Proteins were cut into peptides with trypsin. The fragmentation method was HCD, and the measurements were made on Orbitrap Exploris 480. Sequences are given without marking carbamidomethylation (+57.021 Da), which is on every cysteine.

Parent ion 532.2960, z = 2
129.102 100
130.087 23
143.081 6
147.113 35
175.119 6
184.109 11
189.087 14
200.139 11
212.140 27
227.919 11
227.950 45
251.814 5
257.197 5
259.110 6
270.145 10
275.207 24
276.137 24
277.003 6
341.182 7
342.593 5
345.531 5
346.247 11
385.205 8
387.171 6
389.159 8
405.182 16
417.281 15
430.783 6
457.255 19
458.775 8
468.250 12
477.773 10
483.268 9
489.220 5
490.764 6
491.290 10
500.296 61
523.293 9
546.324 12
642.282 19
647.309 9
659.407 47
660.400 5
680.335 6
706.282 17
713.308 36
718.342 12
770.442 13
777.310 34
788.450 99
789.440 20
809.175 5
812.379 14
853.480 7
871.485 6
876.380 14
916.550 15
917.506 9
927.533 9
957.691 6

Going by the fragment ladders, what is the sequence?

For the precursor at m/z 532.2960 in charge state 2+, the neutral mass is 1062.577 Da.

Take water plus a proton (19.018) as the start and read the y series from the C-terminus:
y1 147.113: +128.095 = K
y2 275.207: +128.094 = K
y3 346.247: +71.040 = A
y4 417.281: +71.034 = A
y5 546.324: +129.043 = E
y6 659.407: +113.083 = L/I
y7 788.450: +129.043 = E
y8 916.550: +128.100 = K
Intact peptide (MH+) less the final y ion: 147.03 = M(+15.99)

b series (read from the N-terminus; start 1.007, a proton):
b2 276.137: +275.130 = a gap that may be F + Q, or K + M(+15.99) (this step gives no order)
b3 405.182: +129.045 = E
b5 647.309: +242.127 = a gap that may be E + L/I, or K + N (this step gives no order)
b6 718.342: +71.033 = A
(MH+ - H2O) less the final b ion: 327.23 = a gap (residues unknown)

The peptide comes out as M(ox)KELEAAKK, calculated mass 1062.574 Da. Caveat: nothing in these steps tells L from I.

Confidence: 99%
Ion assignments:
129.102	y1-H2O
130.087	y1-NH3
147.113	y1
212.140	b2-CH4SO
257.197	y2-H2O
259.110	b2-NH3
275.207	y2
276.137	b2
341.182	b3-CH4SO
346.247	y3
385.205	int LEAA
387.171	b3-H2O
405.182	b3
417.281	y4
458.775	y8^2+
500.296	p-CH4SO^2+
523.293	p-H2O^2+
546.324	y5
647.309	b5
659.407	y6
718.342	b6
770.442	y7-H2O
788.450	y7
853.480	b8-CH4SO
916.550	y8